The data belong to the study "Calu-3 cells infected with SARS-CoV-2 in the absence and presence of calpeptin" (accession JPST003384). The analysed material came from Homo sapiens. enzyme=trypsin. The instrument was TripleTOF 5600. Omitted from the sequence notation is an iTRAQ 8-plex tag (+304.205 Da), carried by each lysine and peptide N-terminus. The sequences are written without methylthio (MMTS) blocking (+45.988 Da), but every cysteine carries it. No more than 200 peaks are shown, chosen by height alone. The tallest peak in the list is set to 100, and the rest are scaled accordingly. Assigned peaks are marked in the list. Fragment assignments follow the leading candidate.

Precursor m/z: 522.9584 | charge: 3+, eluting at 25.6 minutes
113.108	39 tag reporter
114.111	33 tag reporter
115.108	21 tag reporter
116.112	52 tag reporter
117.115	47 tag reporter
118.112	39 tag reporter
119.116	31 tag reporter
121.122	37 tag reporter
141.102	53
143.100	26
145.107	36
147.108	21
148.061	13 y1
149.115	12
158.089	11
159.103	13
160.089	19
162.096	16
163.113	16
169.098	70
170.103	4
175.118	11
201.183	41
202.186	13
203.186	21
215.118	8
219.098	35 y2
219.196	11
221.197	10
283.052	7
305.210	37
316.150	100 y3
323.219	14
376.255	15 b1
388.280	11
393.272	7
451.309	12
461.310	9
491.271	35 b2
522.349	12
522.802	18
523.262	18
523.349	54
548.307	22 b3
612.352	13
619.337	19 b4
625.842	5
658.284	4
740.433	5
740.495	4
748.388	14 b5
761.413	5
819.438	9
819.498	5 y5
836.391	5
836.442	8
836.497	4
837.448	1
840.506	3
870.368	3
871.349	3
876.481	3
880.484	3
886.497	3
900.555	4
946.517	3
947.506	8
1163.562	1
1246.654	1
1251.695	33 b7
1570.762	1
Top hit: ADGAEAKPAE
Reliability: confident
Modifications: only the fixed ones; Elemental formula: C53[13C]14H111N17[15N]2O23; Monoisotopic mass: 1565.8511 Da; Intensity explained: 45%; Organism: Homo sapiens; Measured neutral mass: 1565.853 Da; Order taken from the database: A6-K7